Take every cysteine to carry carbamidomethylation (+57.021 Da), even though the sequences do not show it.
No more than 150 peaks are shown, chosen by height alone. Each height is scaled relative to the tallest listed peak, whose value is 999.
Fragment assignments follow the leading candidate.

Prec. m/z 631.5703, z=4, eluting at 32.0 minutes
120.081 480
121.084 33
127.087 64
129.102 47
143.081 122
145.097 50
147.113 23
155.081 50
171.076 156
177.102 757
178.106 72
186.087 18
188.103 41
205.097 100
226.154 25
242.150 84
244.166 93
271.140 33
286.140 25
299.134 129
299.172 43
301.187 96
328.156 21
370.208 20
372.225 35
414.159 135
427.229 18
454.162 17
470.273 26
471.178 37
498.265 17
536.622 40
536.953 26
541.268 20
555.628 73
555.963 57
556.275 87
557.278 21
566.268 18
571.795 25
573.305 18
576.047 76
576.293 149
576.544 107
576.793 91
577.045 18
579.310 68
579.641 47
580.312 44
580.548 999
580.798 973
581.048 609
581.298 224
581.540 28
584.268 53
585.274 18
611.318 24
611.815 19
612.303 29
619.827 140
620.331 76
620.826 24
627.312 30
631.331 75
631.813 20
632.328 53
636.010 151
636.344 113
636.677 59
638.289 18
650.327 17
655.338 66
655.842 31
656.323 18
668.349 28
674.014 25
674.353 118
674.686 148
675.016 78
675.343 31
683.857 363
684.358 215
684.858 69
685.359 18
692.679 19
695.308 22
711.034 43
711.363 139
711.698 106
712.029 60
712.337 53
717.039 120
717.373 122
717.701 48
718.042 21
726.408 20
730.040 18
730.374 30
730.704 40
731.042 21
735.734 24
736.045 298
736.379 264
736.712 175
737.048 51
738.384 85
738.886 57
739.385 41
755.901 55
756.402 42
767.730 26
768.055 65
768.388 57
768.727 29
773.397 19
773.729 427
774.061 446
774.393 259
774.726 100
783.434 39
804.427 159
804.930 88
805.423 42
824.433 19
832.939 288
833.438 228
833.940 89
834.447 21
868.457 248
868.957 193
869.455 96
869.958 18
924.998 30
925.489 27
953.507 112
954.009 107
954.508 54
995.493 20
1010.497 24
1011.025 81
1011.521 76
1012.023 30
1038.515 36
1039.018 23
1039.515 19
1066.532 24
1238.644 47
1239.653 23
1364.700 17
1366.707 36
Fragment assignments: 120.08 is imm F, 121.08 is imm F isotope, 127.09 is internal GP-CO, 129.10 is y1-H2O, 143.08 is internal P(ox)G-CO, 147.11 is y1, 155.08 is internal GP, 171.08 is internal P(ox)G, 177.10 is a2, 178.11 is a2 isotope, 186.09 is internal GQ, 205.10 is b2, 226.15 is y2-H2O, 242.15 is internal P(ox)K, 244.17 is y2, 286.14 is internal DGL, 299.13 is internal P(ox)GQ, 299.17 is internal GP(ox)K, 301.19 is y3, 370.21 is internal AGP(ox)K, 372.23 is y4, 414.16 is internal P(ox)GQD, 470.27 is y10++, 536.62 is y17+++, 536.95 is y17+++ isotope, 555.63 is y18+++, 555.96 is y18+++ isotope, 579.31 is y19+++, 579.64 is y19+++ isotope, 580.55 is y25++++, 580.80 is y25++++ isotope, 581.05 is y25++++ 2nd isotope, 581.30 is y25++++ 3rd isotope, 584.27 is internal P(ox)GQDGL, 585.27 is internal P(ox)GQDGL isotope, 611.32 is y13-NH3++, 611.82 is y13-NH3++ isotope, 619.83 is y13++, 620.33 is y13++ isotope, 627.31 is p-NH3++++, 636.01 is y21+++, 636.34 is y21+++ isotope, 636.68 is y21+++ 2nd isotope, 674.35 is y22+++, 674.69 is y22+++ isotope, 675.02 is y22+++ 2nd isotope, 683.86 is y15++, 684.36 is y15++ isotope, 684.86 is y15++ 2nd isotope, 685.36 is y15++ 3rd isotope, 717.04 is y23+++, 717.37 is y23+++ isotope, 717.70 is y23+++ 2nd isotope, 726.41 is y8, 736.05 is y24+++, 736.38 is y24+++ isotope, 736.71 is y24+++ 2nd isotope, 737.05 is y24+++ 3rd isotope, 773.73 is y25+++, 774.06 is y25+++ isotope, 774.39 is y25+++ 2nd isotope, 774.73 is y25+++ 3rd isotope, 783.43 is y9, 804.43 is y17++, 804.93 is y17++ isotope, 824.43 is y18-NH3++, 832.94 is y18++, 833.44 is y18++ isotope, 833.94 is y18++ 2nd isotope, 834.45 is y18++ 3rd isotope, 868.46 is y19++, 868.96 is y19++ isotope, 869.46 is y19++ 2nd isotope, 869.96 is y19++ 3rd isotope, 925.00 is y20++, 953.51 is y21++, 954.01 is y21++ isotope, 954.51 is y21++ 2nd isotope, 1011.03 is y22++, 1011.52 is y22++ isotope, 1012.02 is y22++ 2nd isotope, 1066.53 is y23-NH3++, 1238.64 is y13, 1239.65 is y13 isotope, 1366.71 is y15
First choice: GFP(ox)GQDGLAGP(ox)KGAP(ox)GERGPSGLAGPK - 70%
Neutral mass: 2522.252 Da

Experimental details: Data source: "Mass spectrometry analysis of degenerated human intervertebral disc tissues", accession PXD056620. Derived from Homo sapiens. Degenerated human intervertebral disc tissues from patients undergoing surgery for low back pain were graded histologically as mild or severe degeneration. Label-free proteomics compared protein abundance between the two groups, with matched plasma also analysed. Recorded for this sample: material: intervertebral disc; clinical group: degenerative disc disease. Peptides were produced with trypsin as the protease. Mass spectrometer: Q Exactive HF. Fragmentation method: HCD.